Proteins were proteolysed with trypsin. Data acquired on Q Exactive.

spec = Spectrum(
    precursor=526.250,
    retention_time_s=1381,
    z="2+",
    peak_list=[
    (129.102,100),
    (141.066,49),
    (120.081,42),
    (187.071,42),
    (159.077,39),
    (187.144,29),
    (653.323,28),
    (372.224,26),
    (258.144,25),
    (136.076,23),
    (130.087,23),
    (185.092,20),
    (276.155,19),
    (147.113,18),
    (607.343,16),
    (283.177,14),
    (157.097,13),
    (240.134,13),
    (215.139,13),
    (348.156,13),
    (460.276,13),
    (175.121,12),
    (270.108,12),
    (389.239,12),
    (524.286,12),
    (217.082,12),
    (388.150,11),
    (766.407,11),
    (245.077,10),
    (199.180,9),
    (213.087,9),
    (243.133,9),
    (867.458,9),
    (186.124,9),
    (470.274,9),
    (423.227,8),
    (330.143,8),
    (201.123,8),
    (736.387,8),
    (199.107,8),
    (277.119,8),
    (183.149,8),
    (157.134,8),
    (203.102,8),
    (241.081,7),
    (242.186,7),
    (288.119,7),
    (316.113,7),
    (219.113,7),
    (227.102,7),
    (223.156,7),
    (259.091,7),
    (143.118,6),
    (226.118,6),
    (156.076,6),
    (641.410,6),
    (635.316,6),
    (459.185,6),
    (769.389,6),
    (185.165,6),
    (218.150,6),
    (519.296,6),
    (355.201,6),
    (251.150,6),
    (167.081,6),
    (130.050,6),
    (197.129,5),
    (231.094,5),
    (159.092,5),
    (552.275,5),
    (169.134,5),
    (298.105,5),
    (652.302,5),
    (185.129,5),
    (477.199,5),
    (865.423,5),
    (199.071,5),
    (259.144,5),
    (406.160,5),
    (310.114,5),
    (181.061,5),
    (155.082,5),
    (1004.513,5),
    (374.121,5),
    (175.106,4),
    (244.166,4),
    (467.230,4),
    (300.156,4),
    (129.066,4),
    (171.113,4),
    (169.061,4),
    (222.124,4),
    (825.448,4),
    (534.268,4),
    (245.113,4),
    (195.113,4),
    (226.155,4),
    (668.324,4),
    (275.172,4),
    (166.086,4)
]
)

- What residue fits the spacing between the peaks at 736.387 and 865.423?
  The spacing of 129.036 matches glutamate (E), whose residue mass is 129.043.

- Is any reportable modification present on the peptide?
  No, nothing to report.

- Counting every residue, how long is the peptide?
  The peptide is 9 residues long.

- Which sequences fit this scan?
  ADEEFAIEK
Est. probability: 99%

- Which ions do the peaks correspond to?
    120.081 immonium F
  129.102 y1-18
  130.087 y1-17
  147.113 y1
  159.077 a2
  169.061 b2-18
  187.071 b2
  258.144 y2-18
  276.155 y2
  288.119 a3
  298.105 b3-18
  316.113 b3
  330.143 int(EFA-18)
  348.156 int(EFA)
  374.121 int(DEE)
  388.150 int(EEF-18)
  389.239 y3
  406.160 int(EEF)
  460.276 y4
  477.199 int(EEFA)
  607.343 y5
  736.387 y6
  865.423 y7

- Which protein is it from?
  Vacuolar ATP synthase subunit E (AA0117_g8724, A0A177E0G0, Alternaria alternata), residues 38 to 46 (shared; other genes: 2).

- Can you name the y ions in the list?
  y1, y2, y3, y4, y5, y6 and y7.

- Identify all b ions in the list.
  b2 and b3.